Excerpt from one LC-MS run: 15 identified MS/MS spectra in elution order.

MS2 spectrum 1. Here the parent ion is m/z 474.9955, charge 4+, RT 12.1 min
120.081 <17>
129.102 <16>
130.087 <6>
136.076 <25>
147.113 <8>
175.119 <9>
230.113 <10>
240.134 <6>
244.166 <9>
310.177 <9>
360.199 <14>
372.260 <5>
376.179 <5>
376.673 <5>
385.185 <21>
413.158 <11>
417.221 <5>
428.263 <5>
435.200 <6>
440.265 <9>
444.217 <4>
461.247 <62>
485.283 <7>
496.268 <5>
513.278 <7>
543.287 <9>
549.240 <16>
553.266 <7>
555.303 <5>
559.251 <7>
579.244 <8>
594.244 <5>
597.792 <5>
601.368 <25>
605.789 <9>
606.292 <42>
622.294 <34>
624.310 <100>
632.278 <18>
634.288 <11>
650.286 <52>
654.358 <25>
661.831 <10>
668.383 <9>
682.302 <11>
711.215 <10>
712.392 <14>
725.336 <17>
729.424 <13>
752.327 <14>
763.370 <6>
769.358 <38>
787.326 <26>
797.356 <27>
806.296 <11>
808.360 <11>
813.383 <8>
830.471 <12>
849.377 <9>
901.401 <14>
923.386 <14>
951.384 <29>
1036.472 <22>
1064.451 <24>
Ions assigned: y1 +K 147.113 | y2 +P 244.166 | y3 +K 372.260 | y5 +TQ 601.368 | y6 +Q 729.424 | y7 +T 830.471 | y1-18 129.102 | y1-17 130.087 | y6-17 712.392 | b6-17 711.215
ID: DNC(cam)NHSILLTQTQKPK (probable, 90%)
Theoretical neutral mass: 1895.9523 Da
Bond coverage: 6 of 15
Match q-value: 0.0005
Observed mass: 1895.953 Da

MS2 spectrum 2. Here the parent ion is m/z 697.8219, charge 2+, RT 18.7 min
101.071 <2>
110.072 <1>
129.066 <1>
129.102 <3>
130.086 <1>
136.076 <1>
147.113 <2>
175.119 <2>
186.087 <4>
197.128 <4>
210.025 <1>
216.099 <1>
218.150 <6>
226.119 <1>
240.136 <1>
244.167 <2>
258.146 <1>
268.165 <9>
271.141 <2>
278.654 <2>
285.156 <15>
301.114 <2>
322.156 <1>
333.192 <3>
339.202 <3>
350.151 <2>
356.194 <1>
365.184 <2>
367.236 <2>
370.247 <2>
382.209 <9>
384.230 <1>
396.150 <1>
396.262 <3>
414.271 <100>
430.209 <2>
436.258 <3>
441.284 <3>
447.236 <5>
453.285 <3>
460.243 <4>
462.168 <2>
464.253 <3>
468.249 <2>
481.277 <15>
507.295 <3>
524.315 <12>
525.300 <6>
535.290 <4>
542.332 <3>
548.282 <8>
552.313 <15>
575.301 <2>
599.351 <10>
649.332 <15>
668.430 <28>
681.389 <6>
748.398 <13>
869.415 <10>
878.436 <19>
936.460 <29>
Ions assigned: y1 +K 147.113 | y2 +W 333.192 | y3 +N 447.236 | y4 +T 548.282 | y5 +T 649.332 | y6 +V 748.398 | y8 +GM 936.460 | b2 +GQ 186.087 | b3 +D 301.114 | y1-18 129.102 | y1-17 130.086 | y3-17 430.209 | imm(Q) 101.071
ID: GQDSAGMVTTNWK (confident, 99%)
Theoretical neutral mass: 1393.6296 Da
Bond coverage: 9 of 12
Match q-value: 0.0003
Observed mass: 1393.629 Da

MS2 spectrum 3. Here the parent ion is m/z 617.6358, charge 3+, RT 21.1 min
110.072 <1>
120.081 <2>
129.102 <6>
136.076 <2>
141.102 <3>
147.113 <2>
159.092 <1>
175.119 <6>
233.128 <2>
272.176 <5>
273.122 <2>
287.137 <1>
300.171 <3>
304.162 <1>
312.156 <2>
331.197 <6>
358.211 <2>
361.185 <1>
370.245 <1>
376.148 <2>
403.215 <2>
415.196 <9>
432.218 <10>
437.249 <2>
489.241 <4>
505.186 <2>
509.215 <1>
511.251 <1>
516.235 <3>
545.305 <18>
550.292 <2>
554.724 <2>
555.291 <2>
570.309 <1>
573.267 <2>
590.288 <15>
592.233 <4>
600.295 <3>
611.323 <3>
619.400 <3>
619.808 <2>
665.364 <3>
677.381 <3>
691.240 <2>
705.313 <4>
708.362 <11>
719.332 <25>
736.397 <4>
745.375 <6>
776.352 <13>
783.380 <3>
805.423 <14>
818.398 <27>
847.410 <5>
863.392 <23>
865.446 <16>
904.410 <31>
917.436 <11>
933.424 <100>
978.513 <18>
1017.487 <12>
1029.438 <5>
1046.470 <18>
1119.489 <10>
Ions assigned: y1 +R 175.119 | y3 +AD 361.185 | y4 +A 432.218 | y5 +I 545.305 | y6 +Y 708.362 | y7 +P 805.423 | y7^2 403.215 | b9 1046.470 | y2-17 273.122 | y4-17 415.196 | y9-17^2 516.235 | b5-17 600.295 | b9-17 1029.438 | int(PYD) 376.148 | imm(Y) 136.076
ID: KLPYDEGENPYIAADR (probable, 90%)
Theoretical neutral mass: 1849.8846 Da
Bond coverage: 6 of 15
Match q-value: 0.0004
Observed mass: 1849.886 Da

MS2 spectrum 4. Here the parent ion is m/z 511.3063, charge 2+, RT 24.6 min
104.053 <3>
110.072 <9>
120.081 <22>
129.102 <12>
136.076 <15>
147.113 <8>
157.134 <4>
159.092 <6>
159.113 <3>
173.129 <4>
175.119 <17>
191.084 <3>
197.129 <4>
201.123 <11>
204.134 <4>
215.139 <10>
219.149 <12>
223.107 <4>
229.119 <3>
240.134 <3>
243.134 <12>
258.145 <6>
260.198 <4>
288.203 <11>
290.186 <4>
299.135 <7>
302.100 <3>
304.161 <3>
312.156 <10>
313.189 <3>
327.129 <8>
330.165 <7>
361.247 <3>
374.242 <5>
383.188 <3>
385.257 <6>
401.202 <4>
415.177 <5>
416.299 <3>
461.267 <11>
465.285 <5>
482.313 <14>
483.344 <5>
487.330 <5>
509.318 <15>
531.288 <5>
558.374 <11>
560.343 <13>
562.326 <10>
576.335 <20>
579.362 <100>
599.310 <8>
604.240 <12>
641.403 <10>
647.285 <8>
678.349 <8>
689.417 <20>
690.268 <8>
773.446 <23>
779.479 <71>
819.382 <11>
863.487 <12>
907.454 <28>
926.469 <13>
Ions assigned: y1 +R 175.119 | y2 +L 288.203 | y3 +P 385.257 | y4 +P 482.313 | y5 +P 579.362 | y5^2 290.186 | y7 +SL 779.479 | b2 +IE 243.134 | b3 +S 330.165 | y4-17 465.285 | b3-18 312.156 | a2 215.139
ID: IESLPPPLR (confident, 99%)
Theoretical neutral mass: 1020.5968 Da
Bond coverage: 7 of 8
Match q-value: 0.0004
Observed mass: 1020.598 Da

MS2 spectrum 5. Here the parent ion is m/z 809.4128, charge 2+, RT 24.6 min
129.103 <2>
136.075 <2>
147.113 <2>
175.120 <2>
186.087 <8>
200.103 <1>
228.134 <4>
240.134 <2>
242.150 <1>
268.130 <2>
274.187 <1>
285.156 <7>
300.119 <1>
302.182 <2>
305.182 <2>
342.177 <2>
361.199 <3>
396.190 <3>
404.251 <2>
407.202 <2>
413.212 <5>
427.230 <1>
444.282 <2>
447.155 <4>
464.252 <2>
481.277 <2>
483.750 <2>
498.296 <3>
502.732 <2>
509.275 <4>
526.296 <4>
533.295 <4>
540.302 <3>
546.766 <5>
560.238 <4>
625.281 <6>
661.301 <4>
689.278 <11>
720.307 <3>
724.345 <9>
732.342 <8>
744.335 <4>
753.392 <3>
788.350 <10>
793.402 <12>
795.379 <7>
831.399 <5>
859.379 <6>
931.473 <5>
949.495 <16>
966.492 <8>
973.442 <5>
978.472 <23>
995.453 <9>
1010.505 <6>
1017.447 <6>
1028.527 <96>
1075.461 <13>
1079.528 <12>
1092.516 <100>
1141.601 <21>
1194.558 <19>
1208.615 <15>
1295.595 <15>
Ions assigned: y1 +K 147.113 | y3 +AS 305.182 | y4 +V 404.251 | y5 +E 533.295 | y7 +M(ox)L 793.402 | y10 +PSD 1092.516 | y10^2 546.766 | b2 +AN 186.087 | b3 +V 285.156 | b4 +Q 413.212 | b5 +L 526.296 | y1-18 129.103 | y9-64 931.473 | y10-64 1028.527 | b3-17 268.130 | b4-17 396.190 | b5-17 509.275 | int(PSD) 300.119 | int(NVQ) 342.177 | int(PSDM(ox)) 447.155 | int(PSDM(ox)L) 560.238 | int(PSDM(ox)LE) 689.278
ID: ANVQLPSDM(ox)LEVASK (confident, 99%)
Theoretical neutral mass: 1616.8080 Da
Bond coverage: 9 of 14
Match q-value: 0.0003
Observed mass: 1616.811 Da

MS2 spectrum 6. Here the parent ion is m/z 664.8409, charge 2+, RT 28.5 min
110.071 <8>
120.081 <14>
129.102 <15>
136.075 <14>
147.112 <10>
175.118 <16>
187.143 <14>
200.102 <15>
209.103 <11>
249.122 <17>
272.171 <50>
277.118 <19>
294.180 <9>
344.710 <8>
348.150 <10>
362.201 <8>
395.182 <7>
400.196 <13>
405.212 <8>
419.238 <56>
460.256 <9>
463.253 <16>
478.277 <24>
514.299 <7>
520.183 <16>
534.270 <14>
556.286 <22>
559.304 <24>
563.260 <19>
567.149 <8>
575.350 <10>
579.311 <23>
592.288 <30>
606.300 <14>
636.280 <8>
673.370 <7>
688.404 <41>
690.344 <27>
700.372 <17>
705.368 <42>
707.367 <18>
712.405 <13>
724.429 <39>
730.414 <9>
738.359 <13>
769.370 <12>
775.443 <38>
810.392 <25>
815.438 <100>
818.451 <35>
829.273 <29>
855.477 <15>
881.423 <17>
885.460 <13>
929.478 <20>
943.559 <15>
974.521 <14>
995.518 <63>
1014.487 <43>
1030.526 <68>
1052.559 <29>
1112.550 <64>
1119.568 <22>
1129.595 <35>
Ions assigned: y1 +K 147.112 | y4 +TGG 362.201 | y5 +T 463.253 | y6 +E 592.288 | y7 +I 705.368 | y8 +I 818.451 | y10 +AY 1052.559 | b2 +FE 277.118 | b3 +A 348.150 | y1-18 129.102 | b5-18 606.300 | a2 249.122 | imm(F) 120.081 | imm(Y) 136.075
ID: FEAYIIETTGGK (confident, 99%)
Theoretical neutral mass: 1327.6660 Da
Bond coverage: 8 of 11
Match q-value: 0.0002
Observed mass: 1327.667 Da

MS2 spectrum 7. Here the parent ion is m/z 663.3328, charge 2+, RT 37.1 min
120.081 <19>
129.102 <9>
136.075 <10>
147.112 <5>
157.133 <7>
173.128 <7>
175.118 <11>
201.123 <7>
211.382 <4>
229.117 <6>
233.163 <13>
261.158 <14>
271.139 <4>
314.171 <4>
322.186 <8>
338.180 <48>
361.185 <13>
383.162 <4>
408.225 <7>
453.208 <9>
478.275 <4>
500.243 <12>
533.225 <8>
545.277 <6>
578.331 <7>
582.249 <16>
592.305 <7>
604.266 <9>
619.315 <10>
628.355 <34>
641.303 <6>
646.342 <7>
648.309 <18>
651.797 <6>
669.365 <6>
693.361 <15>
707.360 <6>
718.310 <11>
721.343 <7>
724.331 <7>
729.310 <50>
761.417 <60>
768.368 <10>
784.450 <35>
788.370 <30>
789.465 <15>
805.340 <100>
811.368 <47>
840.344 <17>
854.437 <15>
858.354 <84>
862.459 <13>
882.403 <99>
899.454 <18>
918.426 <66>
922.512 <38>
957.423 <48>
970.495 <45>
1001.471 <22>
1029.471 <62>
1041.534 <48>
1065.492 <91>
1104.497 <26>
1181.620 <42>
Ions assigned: y1 +R 175.118 | y3 +GE 361.185 | y5 +GD 533.225 | y6 +A 604.266 | y7 +N 718.310 | y8 +S 805.340 | y9 +L 918.426 | y10 +F 1065.492 | b2 +LF 261.158 | b3 +F 408.225 | a2 233.163 | imm(F) 120.081
ID: LFFLSNAGDGER (probable, 90%)
Theoretical neutral mass: 1324.6412 Da
Bond coverage: 8 of 11
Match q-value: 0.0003
Observed mass: 1324.651 Da
Probably mixed in: TGSHPPAYAFVEFEDYR [z=3] - y2 338.180 | y3 453.208 | y4 582.249 | b7 648.309 | b8 811.368 | y6 858.354 | b9 882.403 | y7 957.423 | b10 1029.471 | y8 1104.497

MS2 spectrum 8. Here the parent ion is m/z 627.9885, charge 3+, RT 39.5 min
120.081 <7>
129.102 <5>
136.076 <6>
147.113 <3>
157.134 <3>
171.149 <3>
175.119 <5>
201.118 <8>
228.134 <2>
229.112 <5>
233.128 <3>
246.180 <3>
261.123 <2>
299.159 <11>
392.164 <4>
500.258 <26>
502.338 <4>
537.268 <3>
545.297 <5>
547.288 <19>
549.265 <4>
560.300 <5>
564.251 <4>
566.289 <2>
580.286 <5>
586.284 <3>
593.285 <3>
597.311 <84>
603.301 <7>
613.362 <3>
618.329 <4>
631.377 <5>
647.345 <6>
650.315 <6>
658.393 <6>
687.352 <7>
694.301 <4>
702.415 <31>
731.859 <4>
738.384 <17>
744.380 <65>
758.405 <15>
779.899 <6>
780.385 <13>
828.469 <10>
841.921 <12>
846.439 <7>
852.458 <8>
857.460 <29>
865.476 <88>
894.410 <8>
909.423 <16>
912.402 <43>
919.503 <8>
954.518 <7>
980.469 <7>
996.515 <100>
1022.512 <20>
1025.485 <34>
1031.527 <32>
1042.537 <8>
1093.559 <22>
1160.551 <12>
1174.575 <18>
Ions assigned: y1 +R 175.119 | y4 +PNN 500.258 | y5 +P 597.311 | y5^2 299.159 | y6 +F 744.380 | y7 +I 857.460 | b5 549.265 | b6 +T 650.315 | b8 +FD 912.402 | b9 +I 1025.485 | y5-17 580.286 | imm(F) 120.081 | imm(Y) 136.076
ID: GKYEATFDIIFPPNNR (confident, 99%)
Theoretical neutral mass: 1880.9421 Da
Bond coverage: 8 of 15
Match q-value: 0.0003
Observed mass: 1880.944 Da

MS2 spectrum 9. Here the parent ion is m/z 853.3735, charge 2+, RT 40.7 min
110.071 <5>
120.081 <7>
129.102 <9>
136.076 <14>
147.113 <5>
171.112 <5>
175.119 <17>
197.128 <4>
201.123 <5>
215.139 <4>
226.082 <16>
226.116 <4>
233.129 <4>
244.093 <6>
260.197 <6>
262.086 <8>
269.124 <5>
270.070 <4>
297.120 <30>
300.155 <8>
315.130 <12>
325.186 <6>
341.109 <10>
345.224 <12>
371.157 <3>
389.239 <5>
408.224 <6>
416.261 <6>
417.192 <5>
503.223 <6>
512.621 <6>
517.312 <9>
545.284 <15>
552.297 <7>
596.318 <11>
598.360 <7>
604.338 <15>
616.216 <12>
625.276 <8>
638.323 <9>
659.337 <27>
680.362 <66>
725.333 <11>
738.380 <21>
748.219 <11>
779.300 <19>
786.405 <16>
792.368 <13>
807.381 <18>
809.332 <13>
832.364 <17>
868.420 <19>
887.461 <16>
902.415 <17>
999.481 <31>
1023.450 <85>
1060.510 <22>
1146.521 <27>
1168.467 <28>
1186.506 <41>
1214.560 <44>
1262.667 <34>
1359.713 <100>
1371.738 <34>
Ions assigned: y1 +K 147.113 | y2 +L 260.197 | y3 +E 389.239 | y4 +Y 552.297 | y5 +W 738.380 | y9 1214.560 | b2 +TC(cam) 262.086 | y1-18 129.102 | imm(F) 120.081 | imm(Y) 136.076
ID: TC(cam)ETFEAEWYELK (probable, 90%)
Theoretical neutral mass: 1704.7341 Da
Bond coverage: 7 of 12
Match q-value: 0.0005
Observed mass: 1704.732 Da

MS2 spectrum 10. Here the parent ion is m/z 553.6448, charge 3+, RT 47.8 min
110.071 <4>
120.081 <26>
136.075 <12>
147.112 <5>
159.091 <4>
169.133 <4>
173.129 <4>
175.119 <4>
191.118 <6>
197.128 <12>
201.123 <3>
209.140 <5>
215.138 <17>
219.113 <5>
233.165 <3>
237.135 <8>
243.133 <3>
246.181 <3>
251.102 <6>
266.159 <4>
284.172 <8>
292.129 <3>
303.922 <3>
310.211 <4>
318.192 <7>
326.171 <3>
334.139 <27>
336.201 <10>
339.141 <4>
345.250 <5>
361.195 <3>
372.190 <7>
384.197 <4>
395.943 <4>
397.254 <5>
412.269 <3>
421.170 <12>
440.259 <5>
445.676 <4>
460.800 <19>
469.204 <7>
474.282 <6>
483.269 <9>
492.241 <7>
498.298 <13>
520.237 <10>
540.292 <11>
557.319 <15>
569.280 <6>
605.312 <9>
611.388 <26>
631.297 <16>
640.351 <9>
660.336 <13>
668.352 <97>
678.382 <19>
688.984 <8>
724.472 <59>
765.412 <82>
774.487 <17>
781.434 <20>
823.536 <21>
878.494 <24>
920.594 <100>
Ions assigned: y1 +K 147.112 | y2 +H 284.172 | y3 +L 397.254 | y4 +T 498.298 | y5 +L 611.388 | y6 +L 724.472 | y7 +V 823.536 | y7^2 412.269 | y8 +P 920.594 | y8^2 460.800 | b2 +EI 243.133 | y2-18 266.159 | b3-18 372.190 | a2 215.138 | int(PVL) 310.211 | int(FAD) 334.139 | imm(H) 110.071 | imm(F) 120.081 | imm(Y) 136.075
ID: EIFADYPVLLTLHK (confident, 99%)
Theoretical neutral mass: 1657.9079 Da
Bond coverage: 9 of 13
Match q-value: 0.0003
Observed mass: 1657.913 Da

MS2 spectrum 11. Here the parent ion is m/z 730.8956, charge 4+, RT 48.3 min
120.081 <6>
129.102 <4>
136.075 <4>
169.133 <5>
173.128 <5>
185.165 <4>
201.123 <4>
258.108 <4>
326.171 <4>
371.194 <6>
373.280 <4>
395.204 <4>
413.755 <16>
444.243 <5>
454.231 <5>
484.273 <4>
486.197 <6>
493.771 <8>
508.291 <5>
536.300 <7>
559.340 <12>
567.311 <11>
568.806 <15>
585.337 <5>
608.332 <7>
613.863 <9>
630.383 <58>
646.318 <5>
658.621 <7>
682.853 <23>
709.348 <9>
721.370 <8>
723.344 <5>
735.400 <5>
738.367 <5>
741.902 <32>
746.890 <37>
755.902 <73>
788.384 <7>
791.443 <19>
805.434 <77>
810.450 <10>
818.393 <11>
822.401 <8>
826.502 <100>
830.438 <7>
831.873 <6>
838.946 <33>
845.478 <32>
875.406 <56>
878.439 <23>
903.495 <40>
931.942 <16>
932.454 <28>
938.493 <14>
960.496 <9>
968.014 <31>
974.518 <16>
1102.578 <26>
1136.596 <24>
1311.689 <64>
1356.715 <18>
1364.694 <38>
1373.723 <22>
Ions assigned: y3 +LIK 373.280 | y5 +GE 559.340 | y6 +A 630.383 | y8 +PV 826.502 | y8^2 413.755 | y9^2 +C(cam) 493.771 | y12 +PVE 1311.689 | b6 585.337 | b8 +FI 845.478 | b9 +E 974.518 | b10 +Q 1102.578 | b11^2 +L 608.332 | b13 +GT 1373.723 | b14^2 +H 755.902 | b15^2 +V 805.434 | b17^2 +PV 903.495 | b18^2 +E 968.014 | y1-18 129.102 | b6-18 567.311 | b13-17 1356.715 | b14-18^2 746.890 | int(EQ) 258.108 | int(PVE) 326.171 | int(IEQ) 371.194 | int(GTHV) 395.204 | int(PVAGE) 454.231 | int(IEQL) 484.273 | int(PVEC(cam)) 486.197 | imm(F) 120.081
ID: KGQTLGFIEQLGTHVPVEC(cam)PVAGELIK (confident, 99%)
Theoretical neutral mass: 2919.5528 Da
Bond coverage: 14 of 26
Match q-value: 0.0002
Observed mass: 2919.553 Da

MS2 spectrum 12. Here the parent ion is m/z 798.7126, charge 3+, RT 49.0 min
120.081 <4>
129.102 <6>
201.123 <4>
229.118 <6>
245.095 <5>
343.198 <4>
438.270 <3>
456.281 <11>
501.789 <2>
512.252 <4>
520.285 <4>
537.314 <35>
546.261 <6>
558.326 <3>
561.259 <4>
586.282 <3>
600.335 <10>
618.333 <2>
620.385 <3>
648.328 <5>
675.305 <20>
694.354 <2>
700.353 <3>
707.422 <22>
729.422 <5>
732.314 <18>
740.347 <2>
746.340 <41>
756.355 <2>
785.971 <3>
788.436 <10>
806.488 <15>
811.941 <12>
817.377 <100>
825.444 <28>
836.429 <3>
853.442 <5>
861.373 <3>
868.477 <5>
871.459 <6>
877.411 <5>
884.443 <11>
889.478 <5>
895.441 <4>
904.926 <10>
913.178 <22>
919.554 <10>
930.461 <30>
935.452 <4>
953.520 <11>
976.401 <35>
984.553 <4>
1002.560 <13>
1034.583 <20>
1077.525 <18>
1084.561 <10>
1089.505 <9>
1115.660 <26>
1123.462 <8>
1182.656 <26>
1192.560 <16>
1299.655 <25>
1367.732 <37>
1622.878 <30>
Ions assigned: y4 561.259 | y5 +N 675.305 | y6 +A 746.340 | y7 +A 817.377 | y8 +I 930.461 | y9 +F 1077.525 | y10 +D 1192.560 | y16^2 904.926 | b2 +DL 229.118 | b5 +LPM(ox) 586.282 | b8 +PGI 853.442 | a2 201.123 | int(PM(ox)PGI) 512.252 | imm(F) 120.081
ID: DLLPM(ox)PGIYDADFIAANQEER (confident, 99%)
Theoretical neutral mass: 2393.1209 Da
Bond coverage: 10 of 20
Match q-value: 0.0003
Observed mass: 2393.116 Da

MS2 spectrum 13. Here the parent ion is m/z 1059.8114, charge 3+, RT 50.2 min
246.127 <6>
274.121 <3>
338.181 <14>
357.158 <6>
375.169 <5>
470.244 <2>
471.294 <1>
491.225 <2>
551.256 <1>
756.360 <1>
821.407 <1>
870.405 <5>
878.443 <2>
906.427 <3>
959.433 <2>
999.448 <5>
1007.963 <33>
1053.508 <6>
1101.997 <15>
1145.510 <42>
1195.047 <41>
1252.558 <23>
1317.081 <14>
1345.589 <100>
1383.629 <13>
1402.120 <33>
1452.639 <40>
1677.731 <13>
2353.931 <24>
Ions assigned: y2 +YR 338.181 | y6 756.360 | y8 +GG 870.405 | y9 +E 999.448 | y12 +PWT 1383.629 | y16^2 959.433 | y17^2 +P 1007.963 | y19^2 +GM 1101.997 | y20^2 +S 1145.510 | y21^2 +V 1195.047 | y22^2 +D 1252.558 | y23^2 +E 1317.081 | y24^2 +G 1345.589 | y25^2 +I 1402.120 | y26^2 +T 1452.639 | b2 +C(cam)I 274.121 | b3 +T 375.169 | y9-18^2 491.225 | b3-18 357.158 | b4-18 470.244 | a2 246.127
ID: C(cam)ITIGEDVSGMPAFC(cam)RPWTEGGVGFDYR (confident, 99%)
Theoretical neutral mass: 3176.4154 Da
Bond coverage: 15 of 27
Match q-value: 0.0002
Observed mass: 3176.412 Da

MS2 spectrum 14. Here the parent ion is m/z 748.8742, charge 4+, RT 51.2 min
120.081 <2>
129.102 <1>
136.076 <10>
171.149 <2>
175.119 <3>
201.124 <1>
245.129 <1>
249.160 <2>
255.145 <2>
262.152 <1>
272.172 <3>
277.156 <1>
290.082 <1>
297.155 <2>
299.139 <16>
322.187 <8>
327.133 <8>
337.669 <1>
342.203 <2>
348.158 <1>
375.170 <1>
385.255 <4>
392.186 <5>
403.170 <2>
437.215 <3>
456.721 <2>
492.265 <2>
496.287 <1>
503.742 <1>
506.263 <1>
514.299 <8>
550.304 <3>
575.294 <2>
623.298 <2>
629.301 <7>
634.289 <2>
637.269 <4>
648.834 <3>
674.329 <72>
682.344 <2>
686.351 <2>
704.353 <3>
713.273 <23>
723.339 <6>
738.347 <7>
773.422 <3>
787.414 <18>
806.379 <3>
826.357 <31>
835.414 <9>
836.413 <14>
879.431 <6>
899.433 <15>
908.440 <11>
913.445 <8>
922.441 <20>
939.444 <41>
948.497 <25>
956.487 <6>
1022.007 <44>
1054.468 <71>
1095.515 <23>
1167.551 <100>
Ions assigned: y1 +R 175.119 | y2 +P 272.172 | y3 +I 385.255 | y4 +E 514.299 | y5 +C(cam) 674.329 | y5^2 337.669 | y6 +I 787.414 | y17^3 682.344 | b7 835.414 | b8 +I 948.497 | b14^2 836.413 | b16^2 +GS 908.440 | b18^2 +LN 1022.007 | y2-17 255.145 | y4-18 496.287 | b16-18^2 899.433 | a2 171.149 | imm(F) 120.081 | imm(Y) 136.076
ID: VVSPWHEIPLFNHDGSLNYIC(cam)EIPR (probable, 90%)
Theoretical neutral mass: 2991.4701 Da
Bond coverage: 11 of 24
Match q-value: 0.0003
Observed mass: 2991.468 Da

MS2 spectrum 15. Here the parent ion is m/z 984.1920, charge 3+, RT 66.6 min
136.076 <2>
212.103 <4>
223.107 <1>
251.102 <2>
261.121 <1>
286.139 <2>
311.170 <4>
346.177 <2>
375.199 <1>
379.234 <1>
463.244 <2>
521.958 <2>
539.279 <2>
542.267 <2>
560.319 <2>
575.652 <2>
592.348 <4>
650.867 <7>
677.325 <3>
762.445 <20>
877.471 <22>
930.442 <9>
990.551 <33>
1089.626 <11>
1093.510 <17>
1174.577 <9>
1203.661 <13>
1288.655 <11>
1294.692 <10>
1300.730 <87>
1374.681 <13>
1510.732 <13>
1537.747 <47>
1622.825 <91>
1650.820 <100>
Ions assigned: y5 592.348 | y7 +GL 762.445 | y8 +D 877.471 | y9 +L 990.551 | y10 +V 1089.626 | y11 +N 1203.661 | y12 +P 1300.730 | y12^2 650.867 | b2 +YS 251.102 | b9 1093.510 | b11^2 +PY 677.325 | b13 +LA 1537.747 | b14 +L 1650.820 | b3-18 346.177 | a2 223.107 | a14 1622.825 | int(PN) 212.103 | int(PY) 261.121 | int(LDG) 286.139 | int(PNV) 311.170 | int(LFN) 375.199 | int(PNVLD) 539.279 | imm(Y) 136.076
ID: YSISDEELRPYLALPNVLDGLFNLAK (probable, 90%)
Theoretical neutral mass: 2949.5488 Da
Bond coverage: 11 of 25
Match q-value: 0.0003
Observed mass: 2949.554 Da

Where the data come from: The sample comes from Polytomella sp. SAG 198.80. Proteins were cut into peptides with trypsin. Analysis was carried out on Q Exactive HF.